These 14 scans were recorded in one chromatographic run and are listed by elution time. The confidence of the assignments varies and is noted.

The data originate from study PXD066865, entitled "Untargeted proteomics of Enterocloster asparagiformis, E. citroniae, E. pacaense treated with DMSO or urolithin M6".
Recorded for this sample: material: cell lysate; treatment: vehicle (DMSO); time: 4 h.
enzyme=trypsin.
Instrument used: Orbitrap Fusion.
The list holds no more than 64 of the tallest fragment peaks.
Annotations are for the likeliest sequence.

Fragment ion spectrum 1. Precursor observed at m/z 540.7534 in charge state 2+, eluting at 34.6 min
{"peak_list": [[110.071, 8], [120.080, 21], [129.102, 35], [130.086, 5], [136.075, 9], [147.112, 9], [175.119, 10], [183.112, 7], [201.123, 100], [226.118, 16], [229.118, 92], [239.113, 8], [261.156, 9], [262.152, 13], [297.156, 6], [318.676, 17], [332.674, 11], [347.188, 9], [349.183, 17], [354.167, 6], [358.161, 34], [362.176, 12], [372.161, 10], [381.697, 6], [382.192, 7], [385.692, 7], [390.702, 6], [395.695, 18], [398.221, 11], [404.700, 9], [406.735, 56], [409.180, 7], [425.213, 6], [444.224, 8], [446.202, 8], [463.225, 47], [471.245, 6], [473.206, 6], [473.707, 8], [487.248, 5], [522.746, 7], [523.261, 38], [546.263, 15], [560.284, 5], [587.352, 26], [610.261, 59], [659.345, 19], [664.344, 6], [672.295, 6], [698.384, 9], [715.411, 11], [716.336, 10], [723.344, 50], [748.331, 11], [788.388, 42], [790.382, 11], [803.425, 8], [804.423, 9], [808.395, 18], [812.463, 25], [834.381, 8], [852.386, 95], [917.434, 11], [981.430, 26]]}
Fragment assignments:
175.119  y1 +R
262.152  y2 +S
349.183  y3 +S
463.225  y4 +N
610.261  y5 +M(ox)
723.344  y6 +L
362.176  y6^2
852.386  y7 +E
981.430  y8 +E
229.118  b2 +VE
358.161  b3 +E
471.245  b4 +L
446.202  y4-17
546.263  y5-64
659.345  y6-64
788.388  y7-64
834.381  y7-18
917.434  y8-64
201.123  a2
Sequence: VEELM(ox)NSSR (confident)
Mods: oxidation on M5
Share of listed intensity explained: 55%
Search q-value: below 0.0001

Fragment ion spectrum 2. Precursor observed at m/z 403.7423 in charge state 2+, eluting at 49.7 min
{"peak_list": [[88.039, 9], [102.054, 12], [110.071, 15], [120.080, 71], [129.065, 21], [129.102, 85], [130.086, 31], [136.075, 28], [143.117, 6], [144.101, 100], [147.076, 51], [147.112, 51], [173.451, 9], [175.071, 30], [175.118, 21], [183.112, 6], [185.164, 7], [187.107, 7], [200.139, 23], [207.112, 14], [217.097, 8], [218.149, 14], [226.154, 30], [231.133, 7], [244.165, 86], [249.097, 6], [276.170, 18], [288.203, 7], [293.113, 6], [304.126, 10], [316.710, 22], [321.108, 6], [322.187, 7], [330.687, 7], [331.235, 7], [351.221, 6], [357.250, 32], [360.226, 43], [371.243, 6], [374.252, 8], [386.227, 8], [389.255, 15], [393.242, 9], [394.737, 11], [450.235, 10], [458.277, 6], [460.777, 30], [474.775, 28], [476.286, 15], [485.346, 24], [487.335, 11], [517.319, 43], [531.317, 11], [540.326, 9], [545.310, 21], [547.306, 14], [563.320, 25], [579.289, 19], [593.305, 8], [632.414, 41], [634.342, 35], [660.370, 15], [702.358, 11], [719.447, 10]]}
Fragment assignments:
147.112  y1 +K
244.165  y2 +P
357.250  y3 +L
485.346  y4 +K
632.414  y5 +F
316.710  y5^2
719.447  y6 +S
360.226  y6^2
175.071  b2 +SS
450.235  b4 +FK
563.320  b5 +L
660.370  b6 +P
330.687  b6^2
129.102  y1-18
130.086  y1-17
226.154  y2-18
351.221  y6-18^2
304.126  b3-18
545.310  b5-18
147.076  a2
394.737  prec-18^2
276.170  int(FK)
389.255  int(FKL)
476.286  int(SFKL)
120.080  imm F
Sequence: SSFKLPK (confident)
Mods: none
Share of listed intensity explained: 56%
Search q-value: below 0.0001

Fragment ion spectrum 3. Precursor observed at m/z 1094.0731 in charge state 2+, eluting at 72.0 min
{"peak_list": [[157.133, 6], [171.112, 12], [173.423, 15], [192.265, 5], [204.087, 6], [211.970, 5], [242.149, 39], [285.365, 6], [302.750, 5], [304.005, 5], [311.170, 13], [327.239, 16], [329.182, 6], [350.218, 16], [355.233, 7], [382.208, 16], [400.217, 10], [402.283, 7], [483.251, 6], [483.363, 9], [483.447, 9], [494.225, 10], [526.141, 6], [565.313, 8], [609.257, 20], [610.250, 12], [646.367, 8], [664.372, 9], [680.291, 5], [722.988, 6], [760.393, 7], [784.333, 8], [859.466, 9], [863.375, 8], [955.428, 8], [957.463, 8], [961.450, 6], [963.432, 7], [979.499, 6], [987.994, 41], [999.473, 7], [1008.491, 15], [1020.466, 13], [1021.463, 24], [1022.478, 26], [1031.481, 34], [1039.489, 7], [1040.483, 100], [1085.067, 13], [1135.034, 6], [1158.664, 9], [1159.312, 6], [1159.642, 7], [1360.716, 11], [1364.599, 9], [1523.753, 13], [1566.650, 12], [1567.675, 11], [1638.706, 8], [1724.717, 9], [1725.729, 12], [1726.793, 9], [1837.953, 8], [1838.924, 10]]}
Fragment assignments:
402.283  y3 +VKR
760.393  y6 +NED
859.466  y7 +V
1158.664  y10 +SIV
1360.716  y12 +SD
1523.753  y13 +Y
1837.953  y17
987.994  y18^2 +H
350.218  b3 +VLH
565.313  b6 +GGT
664.372  b7 +V
979.499  y18-17^2
646.367  b7-18
1085.067  prec-18^2
Sequence: VLHGGTVYSDSIVVNEDVKR (probable)
Mods: none
Share of listed intensity explained: 21%
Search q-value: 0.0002

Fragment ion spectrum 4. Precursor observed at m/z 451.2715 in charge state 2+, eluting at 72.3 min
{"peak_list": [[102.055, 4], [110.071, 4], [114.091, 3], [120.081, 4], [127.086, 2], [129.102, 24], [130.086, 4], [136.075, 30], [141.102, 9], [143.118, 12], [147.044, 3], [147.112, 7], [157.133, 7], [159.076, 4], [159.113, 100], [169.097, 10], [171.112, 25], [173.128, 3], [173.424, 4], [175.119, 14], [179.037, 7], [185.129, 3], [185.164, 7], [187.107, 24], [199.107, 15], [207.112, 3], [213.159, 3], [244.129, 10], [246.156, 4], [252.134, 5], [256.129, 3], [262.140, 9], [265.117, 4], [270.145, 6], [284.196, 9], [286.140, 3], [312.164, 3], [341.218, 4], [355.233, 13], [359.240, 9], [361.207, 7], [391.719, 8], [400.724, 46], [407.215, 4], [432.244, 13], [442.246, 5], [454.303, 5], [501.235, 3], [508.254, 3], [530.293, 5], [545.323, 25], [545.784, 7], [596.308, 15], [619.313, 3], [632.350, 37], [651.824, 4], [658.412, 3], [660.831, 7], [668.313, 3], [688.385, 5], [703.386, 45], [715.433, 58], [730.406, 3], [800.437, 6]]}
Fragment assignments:
147.112  y1 +K
262.140  y2 +D
361.207  y3 +V
432.244  y4 +A
545.323  y5 +I
658.412  y6 +L
715.433  y7 +G
187.107  b2 +SV
244.129  b3 +G
129.102  y1-18
130.086  y1-17
169.097  b2-18
159.113  a2
284.196  int(GLI)
286.140  int(AVD)
355.233  int(GLIA)
Sequence: SVGLIAVDK (confident)
Mods: none
Share of listed intensity explained: 44%
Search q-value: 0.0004
Probable co-eluting peptide: TPASWALR, charge 2, m/z 451.25; its peaks: y1 175.119, b2 199.107, b3 270.145, y3 359.240, y5 632.350, y6 703.386, y7 800.437

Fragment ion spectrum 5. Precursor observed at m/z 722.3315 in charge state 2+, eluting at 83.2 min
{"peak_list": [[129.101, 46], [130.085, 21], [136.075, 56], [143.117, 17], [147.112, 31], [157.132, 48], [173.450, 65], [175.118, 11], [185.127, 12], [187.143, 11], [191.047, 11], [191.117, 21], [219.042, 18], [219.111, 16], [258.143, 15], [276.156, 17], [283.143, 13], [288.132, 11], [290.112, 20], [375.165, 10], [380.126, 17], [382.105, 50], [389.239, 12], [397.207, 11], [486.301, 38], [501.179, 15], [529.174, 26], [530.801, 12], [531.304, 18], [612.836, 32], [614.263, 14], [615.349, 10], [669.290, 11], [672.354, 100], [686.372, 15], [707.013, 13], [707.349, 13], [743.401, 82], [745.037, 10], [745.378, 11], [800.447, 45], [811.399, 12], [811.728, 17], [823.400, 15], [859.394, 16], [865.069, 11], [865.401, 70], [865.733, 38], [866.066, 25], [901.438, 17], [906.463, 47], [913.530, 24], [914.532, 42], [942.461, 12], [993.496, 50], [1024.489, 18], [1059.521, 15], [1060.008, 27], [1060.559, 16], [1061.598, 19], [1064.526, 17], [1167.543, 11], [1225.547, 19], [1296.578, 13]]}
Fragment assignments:
175.118  y1 +R
486.301  y4 +PIT
615.349  y5 +E
743.401  y7 +GA
906.463  y8 +Y
993.496  y9 +S
1064.526  y10 +A
1225.547  y11 +C[+58.0055]
219.111  b2 +AF
380.126  b3 +C[+58.0055]
191.117  a2
136.075  imm Y
Sequence: AFC[+58.0055]ASYGAEPITR (probable)

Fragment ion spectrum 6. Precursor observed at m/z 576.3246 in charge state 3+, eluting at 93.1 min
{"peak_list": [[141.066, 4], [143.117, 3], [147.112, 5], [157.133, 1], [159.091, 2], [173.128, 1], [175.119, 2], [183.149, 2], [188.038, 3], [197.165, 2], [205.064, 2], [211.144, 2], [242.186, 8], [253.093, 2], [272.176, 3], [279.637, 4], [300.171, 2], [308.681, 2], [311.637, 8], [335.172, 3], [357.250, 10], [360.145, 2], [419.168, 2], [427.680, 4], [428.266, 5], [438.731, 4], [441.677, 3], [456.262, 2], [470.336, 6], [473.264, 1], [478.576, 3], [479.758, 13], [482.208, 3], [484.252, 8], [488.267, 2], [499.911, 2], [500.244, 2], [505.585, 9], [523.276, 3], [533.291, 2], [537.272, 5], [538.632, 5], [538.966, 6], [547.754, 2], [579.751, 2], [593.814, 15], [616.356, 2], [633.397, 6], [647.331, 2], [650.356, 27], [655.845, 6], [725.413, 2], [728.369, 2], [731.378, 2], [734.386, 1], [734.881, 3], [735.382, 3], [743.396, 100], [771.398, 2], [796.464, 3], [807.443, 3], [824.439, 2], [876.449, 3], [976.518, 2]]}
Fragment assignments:
175.119  y1 +R
616.356  y5
308.681  y5^2
479.758  y8^2 +NVE
537.272  y9^2 +D
593.814  y10^2 +L
650.356  y11^2 +I
743.396  y12^2 +W
807.443  y13^2 +K
538.632  y13^3
242.186  b2 +LK
428.266  b3 +W
728.369  y6-17
734.386  y12-18^2
734.881  y12-17^2
272.176  int(WI-28)
300.171  int(WI)
159.091  imm W
538.966  y13^3 13C
735.382  y12-17^2 13C
Sequence: LKWILDNVEGVRER (confident)
Mods: none
Share of listed intensity explained: 60%
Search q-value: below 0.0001

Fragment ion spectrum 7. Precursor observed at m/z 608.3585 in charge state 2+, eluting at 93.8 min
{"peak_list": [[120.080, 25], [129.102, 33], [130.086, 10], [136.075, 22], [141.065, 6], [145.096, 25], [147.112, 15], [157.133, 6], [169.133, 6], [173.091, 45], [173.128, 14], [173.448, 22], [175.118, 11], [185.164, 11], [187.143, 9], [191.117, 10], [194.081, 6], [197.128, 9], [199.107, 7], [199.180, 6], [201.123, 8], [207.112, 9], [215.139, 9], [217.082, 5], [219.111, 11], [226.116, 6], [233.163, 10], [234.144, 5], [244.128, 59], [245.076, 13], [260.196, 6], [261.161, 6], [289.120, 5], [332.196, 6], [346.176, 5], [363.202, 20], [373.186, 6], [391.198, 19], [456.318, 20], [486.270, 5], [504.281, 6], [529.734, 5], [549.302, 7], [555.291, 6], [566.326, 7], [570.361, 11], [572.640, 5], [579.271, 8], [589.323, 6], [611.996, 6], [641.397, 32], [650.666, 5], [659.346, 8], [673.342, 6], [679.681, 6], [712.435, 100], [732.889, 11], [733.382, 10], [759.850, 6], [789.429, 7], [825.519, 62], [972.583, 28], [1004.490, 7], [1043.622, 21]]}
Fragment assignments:
147.112  y1 +K
260.196  y2 +L
456.318  y4 +PV
570.361  y5 +N
641.397  y6 +A
712.435  y7 +A
825.519  y8 +I
972.583  y9 +F
1043.622  y10 +A
173.091  b2 +TA
244.128  b3 +A
391.198  b4 +F
504.281  b5 +I
129.102  y1-18
130.086  y1-17
226.116  b3-18
373.186  b4-18
486.270  b5-18
145.096  a2
363.202  a4
169.133  int(PV-28)
191.117  int(AF-28)
197.128  int(PV)
219.111  int(AF)
233.163  int(FI-28)
261.161  int(FI)
332.196  int(AFI)
120.080  imm F
Sequence: TAAFIAANPVLK (confident)
Mods: none
Share of listed intensity explained: 68%
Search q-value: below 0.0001
From protein: cysteine-S-conjugate beta-lyase (CLOSTASPAR_01194, C0CW40)

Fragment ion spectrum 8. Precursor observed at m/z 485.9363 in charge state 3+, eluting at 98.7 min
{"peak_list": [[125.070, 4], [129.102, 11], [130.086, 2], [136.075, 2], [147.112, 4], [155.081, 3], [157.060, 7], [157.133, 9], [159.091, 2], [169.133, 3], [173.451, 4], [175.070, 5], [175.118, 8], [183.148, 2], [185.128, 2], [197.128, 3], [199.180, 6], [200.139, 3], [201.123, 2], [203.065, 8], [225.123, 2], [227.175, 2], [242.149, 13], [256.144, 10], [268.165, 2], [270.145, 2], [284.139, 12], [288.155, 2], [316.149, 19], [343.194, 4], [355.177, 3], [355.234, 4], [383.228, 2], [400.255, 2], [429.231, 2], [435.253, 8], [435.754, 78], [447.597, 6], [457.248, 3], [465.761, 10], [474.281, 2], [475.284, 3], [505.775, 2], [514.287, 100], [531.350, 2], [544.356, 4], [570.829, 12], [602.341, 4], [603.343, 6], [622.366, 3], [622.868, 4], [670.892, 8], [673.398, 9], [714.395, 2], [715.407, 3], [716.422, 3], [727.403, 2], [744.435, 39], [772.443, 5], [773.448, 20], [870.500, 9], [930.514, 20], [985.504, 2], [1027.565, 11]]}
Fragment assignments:
175.118  y1 +R
544.356  y4 +QLK
673.398  y5 +E
744.435  y6 +A
930.514  y7 +W
465.761  y7^2
1027.565  y8 +P
514.287  y8^2
570.829  y9^2 +I
203.065  b2 +SD
316.149  b3 +I
429.231  b4 +I
200.139  y3-17^2
727.403  y6-17
457.248  y7-17^2
505.775  y8-17^2
175.070  a2
288.155  a3
199.180  int(II-28)
227.175  int(II)
242.149  int(QL)
256.144  int(PW-28)
284.139  int(PW)
355.177  int(PWA)
159.091  imm W
Sequence: SDIIPWAEQLKR (confident)
Mods: none
Share of listed intensity explained: 56%
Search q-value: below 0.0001
From protein: Aldo/keto reductase (ABID13_001938, A0AA41K4Z3)

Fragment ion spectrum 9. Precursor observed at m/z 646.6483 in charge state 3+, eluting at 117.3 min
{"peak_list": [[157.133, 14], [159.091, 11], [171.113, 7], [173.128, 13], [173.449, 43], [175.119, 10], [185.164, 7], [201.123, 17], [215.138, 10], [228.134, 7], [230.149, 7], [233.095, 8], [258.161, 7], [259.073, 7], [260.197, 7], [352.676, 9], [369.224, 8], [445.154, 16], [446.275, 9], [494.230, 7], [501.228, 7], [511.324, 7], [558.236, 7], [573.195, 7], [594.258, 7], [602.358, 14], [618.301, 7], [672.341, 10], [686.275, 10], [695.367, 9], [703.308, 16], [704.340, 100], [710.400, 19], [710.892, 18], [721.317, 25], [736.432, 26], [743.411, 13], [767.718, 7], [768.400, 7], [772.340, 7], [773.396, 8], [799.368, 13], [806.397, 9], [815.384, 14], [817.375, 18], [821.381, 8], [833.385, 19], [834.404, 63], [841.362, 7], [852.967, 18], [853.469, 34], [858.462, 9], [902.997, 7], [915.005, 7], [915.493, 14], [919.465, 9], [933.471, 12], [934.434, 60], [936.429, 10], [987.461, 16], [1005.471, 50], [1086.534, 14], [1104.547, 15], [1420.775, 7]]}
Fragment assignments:
260.197  y2 +IK
446.275  y3 +W
704.340  y5 +PC[+58.0055]
352.676  y5^2
833.385  y6 +E
934.434  y7 +T
1005.471  y8 +A
1104.547  y9 +V
201.123  b2 +IS
501.228  b5 +NGE
721.317  b7 +YG
834.404  b8 +L
933.471  b9 +V
815.384  y6-18
494.230  y8-18^2
1086.534  y9-18
703.308  b7-18
817.375  b8-17
173.128  a2
171.113  int(GL)
259.073  int(PC[+58.0055])
445.154  int(PC[+58.0055]W)
558.236  int(PC[+58.0055]WI)
159.091  imm W
Sequence: ISNGEYGLVATEPC[+58.0055]WIK (probable)
From protein: Large ribosomal subunit protein uL16 (rplP, C0CVH9)

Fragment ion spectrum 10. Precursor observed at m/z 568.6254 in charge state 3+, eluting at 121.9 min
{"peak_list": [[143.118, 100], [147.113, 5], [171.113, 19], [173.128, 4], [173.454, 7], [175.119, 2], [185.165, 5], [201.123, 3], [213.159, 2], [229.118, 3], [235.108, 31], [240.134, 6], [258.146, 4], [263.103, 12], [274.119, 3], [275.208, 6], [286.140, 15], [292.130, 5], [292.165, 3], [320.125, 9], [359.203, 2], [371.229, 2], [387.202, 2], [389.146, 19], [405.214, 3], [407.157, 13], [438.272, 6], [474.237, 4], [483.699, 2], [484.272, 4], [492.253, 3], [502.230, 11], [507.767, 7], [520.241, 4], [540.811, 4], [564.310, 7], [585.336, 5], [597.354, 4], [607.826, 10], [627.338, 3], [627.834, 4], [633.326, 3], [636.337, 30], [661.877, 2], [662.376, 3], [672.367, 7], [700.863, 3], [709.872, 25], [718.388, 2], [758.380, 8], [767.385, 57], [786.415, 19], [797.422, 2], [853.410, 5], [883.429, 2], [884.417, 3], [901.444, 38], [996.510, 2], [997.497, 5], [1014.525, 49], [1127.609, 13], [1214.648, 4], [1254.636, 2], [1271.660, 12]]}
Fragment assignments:
147.113  y1 +K
275.208  y2 +K
438.272  y3 +Y
585.336  y4 +F
672.367  y5 +S
786.415  y6 +N
901.444  y7 +D
1014.525  y8 +I
507.767  y8^2
1127.609  y9 +I
564.310  y9^2
1214.648  y10 +S
607.826  y10^2
1271.660  y11 +G
636.337  y11^2
709.872  y12^2 +F
767.385  y13^2 +D
171.113  b2 +GI
286.140  b3 +D
883.429  y7-18
884.417  y7-17
996.510  y8-18
997.497  y8-17
1254.636  y11-17
700.863  y12-18^2
758.380  y13-18^2
143.118  a2
258.146  a3
173.128  int(SI-28)
201.123  int(SI)
229.118  int(ID)
235.108  int(SF)
263.103  int(DF)
274.119  int(FGS-18)
292.130  int(FGS)
292.165  int(YK)
320.125  int(DFG)
371.229  int(GSII)
405.214  int(FGSI)
407.157  int(DFGS)
Sequence: GIDFGSIIDNSFYKK (confident)
Mods: none
Share of listed intensity explained: 84%
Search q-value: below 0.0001

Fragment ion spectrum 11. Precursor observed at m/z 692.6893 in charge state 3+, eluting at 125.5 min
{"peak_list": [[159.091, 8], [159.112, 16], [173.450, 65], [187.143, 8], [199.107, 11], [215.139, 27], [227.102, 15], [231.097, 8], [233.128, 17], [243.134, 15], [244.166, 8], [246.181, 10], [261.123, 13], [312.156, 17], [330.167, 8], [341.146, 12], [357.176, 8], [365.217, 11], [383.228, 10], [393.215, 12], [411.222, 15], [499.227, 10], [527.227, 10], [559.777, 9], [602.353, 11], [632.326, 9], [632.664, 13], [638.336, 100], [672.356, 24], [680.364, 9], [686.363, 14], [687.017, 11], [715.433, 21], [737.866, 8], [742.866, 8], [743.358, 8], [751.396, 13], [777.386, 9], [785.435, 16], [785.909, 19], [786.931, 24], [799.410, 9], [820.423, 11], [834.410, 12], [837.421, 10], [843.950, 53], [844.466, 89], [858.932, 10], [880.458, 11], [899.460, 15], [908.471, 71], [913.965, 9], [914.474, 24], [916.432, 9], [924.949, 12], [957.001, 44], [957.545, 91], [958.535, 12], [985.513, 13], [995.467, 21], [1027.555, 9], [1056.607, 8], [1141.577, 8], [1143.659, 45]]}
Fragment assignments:
246.181  y2 +VK
602.353  y5 +LEN
786.931  y13^2
843.950  y14^2 +N
908.471  y15^2 +E
957.001  y16^2 +P
638.336  y16^3
261.123  b2 +YP
737.866  b12^2
858.932  b14^2 +LE
799.410  y7-17
899.460  y15-18^2
233.128  a2
687.017  prec-17^3
341.146  int(PEN)
357.176  int(LEN)
527.227  int(PENW)
686.363  int(PGLRFD)
159.091  imm W
Sequence: YPENWPGLRFDVLENVK (probable)
Mods: none
Share of listed intensity explained: 36%
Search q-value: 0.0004
From protein: Class II fructose-1,6-bisphosphate aldolase (fba, A0ABV1D1U6)

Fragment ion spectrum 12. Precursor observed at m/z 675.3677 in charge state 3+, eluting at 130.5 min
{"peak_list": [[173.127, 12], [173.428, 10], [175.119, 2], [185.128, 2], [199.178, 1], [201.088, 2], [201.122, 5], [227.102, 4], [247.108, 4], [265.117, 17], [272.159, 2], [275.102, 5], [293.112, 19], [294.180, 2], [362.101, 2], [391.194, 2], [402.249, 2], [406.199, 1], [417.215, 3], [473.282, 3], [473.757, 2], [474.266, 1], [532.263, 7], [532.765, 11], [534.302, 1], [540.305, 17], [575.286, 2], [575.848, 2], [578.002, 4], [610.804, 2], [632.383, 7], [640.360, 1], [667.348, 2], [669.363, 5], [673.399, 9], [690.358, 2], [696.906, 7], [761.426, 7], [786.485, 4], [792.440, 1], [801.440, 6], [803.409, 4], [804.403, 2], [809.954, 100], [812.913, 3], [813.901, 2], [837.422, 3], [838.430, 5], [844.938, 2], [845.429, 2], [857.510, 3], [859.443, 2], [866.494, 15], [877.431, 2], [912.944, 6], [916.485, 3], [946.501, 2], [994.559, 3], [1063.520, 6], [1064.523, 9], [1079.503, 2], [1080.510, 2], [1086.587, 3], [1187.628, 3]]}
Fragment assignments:
175.119  y1 +R
402.249  y3 +IN
473.282  y4 +A
673.399  y6 +SL
786.485  y7 +I
857.510  y8 +A
994.559  y9 +H
575.848  y10^2 +R
632.383  y11^2 +I
696.906  y12^2 +E
761.426  y13^2 +E
809.954  y14^2 +P
540.305  y14^3
866.494  y15^2 +L
578.002  y15^3
293.112  b2 +EY
406.199  b3 +L
801.440  y14-17^2
275.102  b2-18
575.286  b9-18^2
610.804  b10-18^2
667.348  b11-18^2
803.409  b14-17^2
916.485  b16-18^2
265.117  a2
669.363  prec-18^3
173.127  int(IS-28)
185.128  int(AI)
201.122  int(IS)
227.102  int(PE)
272.159  int(AIS)
Sequence: EYLPEEIRHAISLAINR (confident)
Mods: none
Share of listed intensity explained: 72%
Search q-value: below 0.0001
From protein: Peptide ABC transporter substrate-binding protein (WMQ36_08105, A0ABV1D761)

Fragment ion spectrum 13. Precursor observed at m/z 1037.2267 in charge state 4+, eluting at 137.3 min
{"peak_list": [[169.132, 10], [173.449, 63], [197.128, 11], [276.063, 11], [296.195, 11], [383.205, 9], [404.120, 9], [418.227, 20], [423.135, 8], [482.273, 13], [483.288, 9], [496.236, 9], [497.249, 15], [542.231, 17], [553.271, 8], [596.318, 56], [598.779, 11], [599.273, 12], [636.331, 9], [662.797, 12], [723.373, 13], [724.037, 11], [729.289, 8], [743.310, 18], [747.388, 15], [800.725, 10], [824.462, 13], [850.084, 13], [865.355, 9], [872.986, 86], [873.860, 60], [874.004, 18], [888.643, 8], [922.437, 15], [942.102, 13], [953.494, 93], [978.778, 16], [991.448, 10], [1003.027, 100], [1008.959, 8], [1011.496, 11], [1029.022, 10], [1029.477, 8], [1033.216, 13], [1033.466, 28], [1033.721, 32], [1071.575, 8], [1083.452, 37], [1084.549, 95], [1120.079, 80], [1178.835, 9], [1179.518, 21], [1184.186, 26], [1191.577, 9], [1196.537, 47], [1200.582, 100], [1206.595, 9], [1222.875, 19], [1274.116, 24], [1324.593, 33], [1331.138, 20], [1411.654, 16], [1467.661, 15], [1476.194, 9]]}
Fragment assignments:
418.227  y4
824.462  y16^2
872.986  y17^2 +P
953.494  y18^2 +C[+58.0055]
1003.027  y19^2 +V
1084.549  y20^2 +Y
723.373  y20^3
1120.079  y21^2 +A
1200.582  y22^2 +C[+58.0055]
800.725  y22^3
1274.116  y23^2 +F
1331.138  y24^2 +N
1411.654  y25^2 +C[+58.0055]
1184.186  y31^3
197.128  b2 +PV
296.195  b3 +V
482.273  b4 +W
596.318  b5 +N
922.437  b8 +PDN
1083.452  b9 +C[+58.0055]
1196.537  b10 +I
1324.593  b11 +Q
1191.577  y22-18^2
1179.518  b10-17
169.132  a2
276.063  int(NC[+58.0055])
404.120  int(QC[+58.0055]N)
497.249  int(VWNP)
729.289  int(PDNC[+58.0055]IQ)
Sequence: PVVWNPDNC[+58.0055]IQC[+58.0055]NFC[+58.0055]AYVC[+58.0055]PHAVIRPAVLSADEAAK (possible); alternatively VPVWNPDNC[+58.0055]IQC[+58.0055]NFC[+58.0055]AYVC[+58.0055]PHAVIRPAVLSADEAAK (unlikely)
The peaks leave doubt about the order of one residue pair.

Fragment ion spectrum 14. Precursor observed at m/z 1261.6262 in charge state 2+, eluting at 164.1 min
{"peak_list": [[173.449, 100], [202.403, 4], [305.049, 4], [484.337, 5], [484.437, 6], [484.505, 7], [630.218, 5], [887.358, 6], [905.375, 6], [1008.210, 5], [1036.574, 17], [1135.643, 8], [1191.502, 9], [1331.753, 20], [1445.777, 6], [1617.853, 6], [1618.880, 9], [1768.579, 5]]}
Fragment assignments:
1036.574  y10
1135.643  y11 +V
1331.753  y13 +PV
905.375  b10
1191.502  b13 +TAN
630.218  b7-18
887.358  b10-18
Sequence: C[+58.0055]GGSDGLSGITANPVVGAFSDLLVSK (possible)